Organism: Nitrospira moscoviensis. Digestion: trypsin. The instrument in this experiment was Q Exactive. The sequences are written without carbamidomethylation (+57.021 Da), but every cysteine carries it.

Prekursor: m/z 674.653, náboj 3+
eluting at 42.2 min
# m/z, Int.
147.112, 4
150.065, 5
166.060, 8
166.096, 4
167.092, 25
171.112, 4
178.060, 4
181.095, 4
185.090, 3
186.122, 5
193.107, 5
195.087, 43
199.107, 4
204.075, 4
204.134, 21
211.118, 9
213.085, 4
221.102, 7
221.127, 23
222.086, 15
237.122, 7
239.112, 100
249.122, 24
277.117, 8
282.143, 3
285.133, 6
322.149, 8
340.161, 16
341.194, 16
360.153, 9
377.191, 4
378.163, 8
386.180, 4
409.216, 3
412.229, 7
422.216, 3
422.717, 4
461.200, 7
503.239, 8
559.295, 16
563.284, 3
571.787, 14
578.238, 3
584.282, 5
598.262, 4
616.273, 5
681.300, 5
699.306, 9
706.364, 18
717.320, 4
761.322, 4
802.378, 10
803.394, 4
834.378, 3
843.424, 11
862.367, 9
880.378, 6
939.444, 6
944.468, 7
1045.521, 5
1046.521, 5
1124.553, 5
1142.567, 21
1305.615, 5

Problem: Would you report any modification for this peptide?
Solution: No, nothing to report.

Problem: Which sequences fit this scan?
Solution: THTFETYPTTHFFAHGK
P(correct): 0.99

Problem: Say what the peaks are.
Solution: 147.112 = y1; 167.092 = internal-HG-CO; 171.112 = internal-PT-CO; 181.095 = internal-PT-H2O; 186.122 = y2-H2O; 195.087 = internal-HG; 199.107 = internal-PT; 204.134 = y2; 211.118 = a2; 221.102 = b2-H2O; 221.127 = internal-TF-CO; 239.112 = b2; 249.122 = internal-TF; 277.117 = internal-FE; 285.133 = internal-HF; 322.149 = b3-H2O; 340.161 = b3; 341.194 = y3; 360.153 = internal-TFE-H2O; 378.163 = internal-TFE; 386.180 = internal-HTF; 412.229 = y4; 422.216 = y7++; 503.239 = internal-HFFA; 559.295 = y5; 563.284 = y10-NH3++; 571.787 = y10++; 584.282 = internal-PTTHF; 598.262 = b5-H2O; 616.273 = b5; 699.306 = b6-H2O; 706.364 = y6; 717.320 = b6; 843.424 = y7; 862.367 = b7-H2O; 880.378 = b7; 944.468 = y8; 1045.521 = y9; 1046.521 = y9 isotope; 1124.553 = y10-H2O; 1142.567 = y10; 1305.615 = y11

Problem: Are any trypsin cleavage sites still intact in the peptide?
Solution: No, none.